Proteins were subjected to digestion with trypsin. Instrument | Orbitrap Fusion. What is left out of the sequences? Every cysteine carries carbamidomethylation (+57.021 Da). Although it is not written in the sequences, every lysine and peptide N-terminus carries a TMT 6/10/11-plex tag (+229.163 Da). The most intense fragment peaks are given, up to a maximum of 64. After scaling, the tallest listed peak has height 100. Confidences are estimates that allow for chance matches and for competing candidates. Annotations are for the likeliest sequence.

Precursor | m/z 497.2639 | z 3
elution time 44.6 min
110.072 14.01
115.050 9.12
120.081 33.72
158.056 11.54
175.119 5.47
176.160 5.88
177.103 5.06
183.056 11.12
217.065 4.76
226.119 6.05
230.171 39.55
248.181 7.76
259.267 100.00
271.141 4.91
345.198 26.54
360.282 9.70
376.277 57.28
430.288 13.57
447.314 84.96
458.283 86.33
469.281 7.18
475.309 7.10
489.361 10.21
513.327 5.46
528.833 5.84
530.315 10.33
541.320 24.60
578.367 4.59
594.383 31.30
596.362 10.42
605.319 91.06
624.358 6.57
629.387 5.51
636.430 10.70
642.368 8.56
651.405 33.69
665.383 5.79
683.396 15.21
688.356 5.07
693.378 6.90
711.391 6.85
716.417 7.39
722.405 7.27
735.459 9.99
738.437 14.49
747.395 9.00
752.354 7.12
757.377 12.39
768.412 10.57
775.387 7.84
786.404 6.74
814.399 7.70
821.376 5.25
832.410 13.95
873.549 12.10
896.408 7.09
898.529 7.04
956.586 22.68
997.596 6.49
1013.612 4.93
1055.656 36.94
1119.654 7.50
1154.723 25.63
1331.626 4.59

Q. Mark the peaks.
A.
| m/z | ion |
|---|---|
| 120.081 | immonium F |
| 230.171 | intact tag |
| 345.198 | b1 |
| 376.277 | y1 |
| 430.288 | a2 |
| 447.314 | y2 |
| 458.283 | b2 |
| 541.320 | b3-CH4SO |
| 594.383 | y3 |
| 605.319 | b3 |
| 651.405 | y4 |
| 688.356 | b4-CH4SO |
| 738.437 | y5 |
| 752.354 | b4 |
| 775.387 | b5-CH4SO |
| 821.376 | b5-H2O |
| 832.410 | b6-CH4SO |
| 896.408 | b6 |

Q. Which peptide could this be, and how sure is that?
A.
* DLM[Oxidation]M[Oxidation]SGFAK (secure)

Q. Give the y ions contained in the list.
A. y1, y2, y3, y4 and y5.

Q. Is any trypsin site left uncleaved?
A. Count: 0.